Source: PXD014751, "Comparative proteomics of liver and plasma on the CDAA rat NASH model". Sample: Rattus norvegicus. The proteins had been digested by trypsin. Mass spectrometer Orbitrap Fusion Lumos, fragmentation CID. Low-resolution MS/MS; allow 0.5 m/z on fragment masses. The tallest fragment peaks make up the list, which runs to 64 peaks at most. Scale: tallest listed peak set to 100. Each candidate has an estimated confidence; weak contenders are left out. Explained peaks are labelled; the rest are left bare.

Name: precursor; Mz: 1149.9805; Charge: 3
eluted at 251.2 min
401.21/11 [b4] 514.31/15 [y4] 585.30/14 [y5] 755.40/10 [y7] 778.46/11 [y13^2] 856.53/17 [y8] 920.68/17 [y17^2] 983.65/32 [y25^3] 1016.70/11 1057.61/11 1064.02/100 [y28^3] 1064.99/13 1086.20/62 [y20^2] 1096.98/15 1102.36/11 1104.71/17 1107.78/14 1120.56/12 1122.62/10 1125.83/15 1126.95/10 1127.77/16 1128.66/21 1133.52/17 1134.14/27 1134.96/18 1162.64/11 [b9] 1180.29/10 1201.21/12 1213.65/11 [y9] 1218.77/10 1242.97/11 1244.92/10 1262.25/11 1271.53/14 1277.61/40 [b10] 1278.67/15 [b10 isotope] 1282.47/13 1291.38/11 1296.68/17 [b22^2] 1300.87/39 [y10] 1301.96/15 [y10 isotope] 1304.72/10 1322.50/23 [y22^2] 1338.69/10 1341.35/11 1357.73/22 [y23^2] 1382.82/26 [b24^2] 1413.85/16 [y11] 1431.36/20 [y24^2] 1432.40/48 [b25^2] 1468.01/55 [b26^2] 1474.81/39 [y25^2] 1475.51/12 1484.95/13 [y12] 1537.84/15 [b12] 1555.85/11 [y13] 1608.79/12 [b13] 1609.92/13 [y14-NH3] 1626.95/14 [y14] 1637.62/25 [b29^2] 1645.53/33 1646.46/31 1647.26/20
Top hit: (+42.01)-TDAAVSFAK(+229.16)DFLAGGVAAAISK(+229.16)TAVAPIER 0.99
Elemental formula: C150[13C]8H257N37[15N]2O46
Share of listed intensity explained: 63%
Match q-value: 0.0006
From protein: ADP/ATP translocase 2 (Slc25a5, Q09073)
Location: 2-31
Neutral mass: 3446.920 Da
Residues whose order the peaks leave open: T1-D2, F11-L12, G14-V16, P27-E29